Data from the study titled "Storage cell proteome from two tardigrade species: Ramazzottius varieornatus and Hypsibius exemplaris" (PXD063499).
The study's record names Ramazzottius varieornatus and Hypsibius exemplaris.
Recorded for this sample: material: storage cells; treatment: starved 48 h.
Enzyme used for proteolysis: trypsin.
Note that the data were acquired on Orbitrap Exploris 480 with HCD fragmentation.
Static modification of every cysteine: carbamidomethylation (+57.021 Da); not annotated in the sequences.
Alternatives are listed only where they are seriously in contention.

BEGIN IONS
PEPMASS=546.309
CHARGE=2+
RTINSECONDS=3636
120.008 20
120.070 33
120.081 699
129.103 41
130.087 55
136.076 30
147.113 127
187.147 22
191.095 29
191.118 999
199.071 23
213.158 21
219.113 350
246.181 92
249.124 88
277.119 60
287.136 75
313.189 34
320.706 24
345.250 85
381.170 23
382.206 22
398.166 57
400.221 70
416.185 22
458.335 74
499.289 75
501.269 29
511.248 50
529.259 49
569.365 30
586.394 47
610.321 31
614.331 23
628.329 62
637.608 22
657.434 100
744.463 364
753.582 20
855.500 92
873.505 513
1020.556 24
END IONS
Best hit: AFESAQLVVK - 99%
Bond coverage: 8 of 9
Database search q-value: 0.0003
Source protein: Hypoxia up-regulated protein 1 (RvY_05471-1, A0A1D1UYQ6)
Residues: 247-256
Organism: Ramazzottius varieornatus
Peak annotations:
y(1)	147.113
y(2)	246.181
y(3)	345.250
y(4)	458.335
y(5)	586.394
y(6)	657.434
y(7)	744.463
y(8)	873.505
b(2)	219.113
y(1)-H2O	129.103
y(1)-NH3	130.087
y(5)-NH3	569.365
y(6)-NH3^2	320.706
y(8)-H2O	855.500
a(2)	191.118
internal-LV	213.158
internal-FE-CO	249.124
internal-FE	277.119
internal-SAQ	287.136
internal-AQL	313.189
internal-SAQL	400.221
imm. F	120.081